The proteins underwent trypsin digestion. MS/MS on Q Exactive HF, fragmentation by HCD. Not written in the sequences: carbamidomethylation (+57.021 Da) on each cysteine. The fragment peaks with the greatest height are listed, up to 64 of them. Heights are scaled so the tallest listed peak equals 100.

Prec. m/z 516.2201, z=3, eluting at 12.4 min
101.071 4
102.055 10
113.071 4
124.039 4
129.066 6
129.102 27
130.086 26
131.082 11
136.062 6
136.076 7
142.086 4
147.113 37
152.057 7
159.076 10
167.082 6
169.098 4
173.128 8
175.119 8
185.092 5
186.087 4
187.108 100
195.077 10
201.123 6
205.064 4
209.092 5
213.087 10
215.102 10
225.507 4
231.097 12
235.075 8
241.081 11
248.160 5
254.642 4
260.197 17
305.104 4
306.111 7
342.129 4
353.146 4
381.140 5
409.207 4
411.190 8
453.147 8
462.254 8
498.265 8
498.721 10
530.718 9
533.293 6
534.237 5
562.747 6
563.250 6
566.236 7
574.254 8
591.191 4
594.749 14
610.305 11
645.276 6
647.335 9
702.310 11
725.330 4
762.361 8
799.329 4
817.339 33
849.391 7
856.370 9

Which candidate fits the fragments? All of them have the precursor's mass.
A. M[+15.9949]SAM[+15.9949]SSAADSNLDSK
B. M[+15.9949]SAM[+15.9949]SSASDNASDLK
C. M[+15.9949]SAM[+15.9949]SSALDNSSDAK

B (M[+15.9949]SAM[+15.9949]SSASDNASDLK). Count of matched b and y ions: 6 for A, 10 for B and 5 for C.

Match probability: 90%
Marked peaks: y1 at 147.113, y2 at 260.197, y4 at 462.254, y5 at 533.293, y6 at 647.335, y7 at 762.361, y8 at 849.391, b2 at 235.075, b3 at 306.111, b4 at 453.147, y1-H2O at 129.102, y1-NH3 at 130.086